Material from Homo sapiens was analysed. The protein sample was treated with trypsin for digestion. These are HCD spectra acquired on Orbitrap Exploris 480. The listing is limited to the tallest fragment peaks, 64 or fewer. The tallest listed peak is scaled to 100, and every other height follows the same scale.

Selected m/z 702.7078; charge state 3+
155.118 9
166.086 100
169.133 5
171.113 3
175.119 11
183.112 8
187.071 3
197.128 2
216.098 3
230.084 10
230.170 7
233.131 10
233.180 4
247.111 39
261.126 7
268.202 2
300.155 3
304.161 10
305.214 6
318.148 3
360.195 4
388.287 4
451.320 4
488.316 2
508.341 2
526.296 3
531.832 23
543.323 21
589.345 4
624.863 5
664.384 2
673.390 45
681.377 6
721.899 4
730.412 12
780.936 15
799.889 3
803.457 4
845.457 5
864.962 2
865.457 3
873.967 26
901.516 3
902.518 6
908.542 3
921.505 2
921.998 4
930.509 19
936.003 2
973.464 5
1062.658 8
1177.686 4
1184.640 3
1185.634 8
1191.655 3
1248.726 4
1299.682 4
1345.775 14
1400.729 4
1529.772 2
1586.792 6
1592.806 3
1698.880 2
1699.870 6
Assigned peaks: {"175.119": "y1", "543.323": "y5", "488.316": "y6++", "1062.658": "y7", "531.832": "y7++", "1177.686": "y8", "589.345": "y8++", "1248.726": "y9", "624.863": "y9++", "1345.775": "y10", "673.390": "y10++", "730.412": "y11++", "780.936": "y12++", "845.457": "y13++", "873.967": "y14++", "930.509": "y15++", "247.111": "b2", "360.195": "b3", "526.296": "y5-NH3", "664.384": "y10-H2O++", "721.899": "y11-NH3++", "864.962": "y14-H2O++", "865.457": "y14-NH3++", "921.505": "y15-H2O++", "921.998": "y15-NH3++", "183.112": "b2-CH4SO", "1699.870": "b14-H2O", "681.377": "precursor-CH4SO+++", "171.113": "internal LG", "187.071": "internal GE", "216.098": "internal TN", "233.131": "internal M[Oxidation]L-CO", "261.126": "internal M[Oxidation]L", "300.155": "internal LGE", "318.148": "internal M[Oxidation]LG", "803.457": "internal PADSK[TMTpro]", "305.214": "tag ion"}
What it could be: {"VM[Oxidation]LGETNPADSK[TMTpro]PGTIR": "99%"}
Mods: oxidation on M2 and a TMTpro tag on K12
Formula: C83[13C]7H153N23[15N]2O30S
Mass error: -4.5 ppm
Cleavages seen: 12 of 16
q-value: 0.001
Neutral mass: 2105.102 Da
Stretches of unproven order: V1-M2, P13-I16